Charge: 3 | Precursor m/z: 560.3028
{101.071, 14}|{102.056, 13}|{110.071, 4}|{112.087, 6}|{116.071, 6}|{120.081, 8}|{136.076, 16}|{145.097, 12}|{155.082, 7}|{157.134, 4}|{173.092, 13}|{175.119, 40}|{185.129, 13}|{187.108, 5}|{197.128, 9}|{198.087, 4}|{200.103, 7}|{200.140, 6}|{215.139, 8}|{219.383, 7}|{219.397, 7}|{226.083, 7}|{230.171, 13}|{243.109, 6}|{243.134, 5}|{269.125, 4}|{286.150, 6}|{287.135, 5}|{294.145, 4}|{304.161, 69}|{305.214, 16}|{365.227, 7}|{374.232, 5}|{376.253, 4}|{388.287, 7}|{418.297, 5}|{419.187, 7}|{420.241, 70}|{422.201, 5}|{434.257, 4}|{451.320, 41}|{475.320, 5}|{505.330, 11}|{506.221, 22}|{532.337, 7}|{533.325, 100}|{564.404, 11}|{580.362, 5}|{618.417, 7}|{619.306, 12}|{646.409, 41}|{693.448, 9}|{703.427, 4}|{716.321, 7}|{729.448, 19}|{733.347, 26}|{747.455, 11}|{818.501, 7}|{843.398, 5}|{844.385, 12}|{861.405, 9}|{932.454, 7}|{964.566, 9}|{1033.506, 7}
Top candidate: [TMTpro]-DLITAQNLSDER
Posterior probability: 0.99
Mods: a TMTpro tag on the N-terminus
Chemical formula: C64[13C]7H120N18[15N]2O26
Monoisotopic mass: 1677.8858 Da
Precursor mass error: +0.4 ppm
Bond coverage: 11 of 11
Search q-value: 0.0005
Residues whose order the peaks leave open: none
Explained peaks: 101.071 imm. Q | 102.056 imm. E | 112.087 imm. R-NH3 | 145.097 internal-TA-CO | 155.082 internal-TA-H2O | 173.092 internal-TA | 175.119 y1+ | 197.128 internal-IT-H2O | 200.103 internal-AQ | 215.139 internal-IT | 243.109 internal-QN | 286.150 y2-H2O+ | 287.135 y2-NH3+ | 304.161 y2+ | 305.214 intact tag | 419.187 y3+ | 420.241 b1+ | 422.201 y7-H2O++ | 505.330 a2+ | 506.221 y4+ | 533.325 b2+ | 618.417 a3+ | 619.306 y5+ | 646.409 b3+ | 716.321 y6-NH3+ | 729.448 b4-H2O+ | 733.347 y6+ | 747.455 b4+ | 818.501 b5+ | 843.398 y7-H2O+ | 844.385 y7-NH3+ | 861.405 y7+ | 932.454 y8+

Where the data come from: The sample derives from Arabidopsis thaliana. Sample conditions: material: seedlings; medium: MS solid medium. The digesting enzyme was trypsin. Spectra from Q Exactive HF, fragmentation method HCD.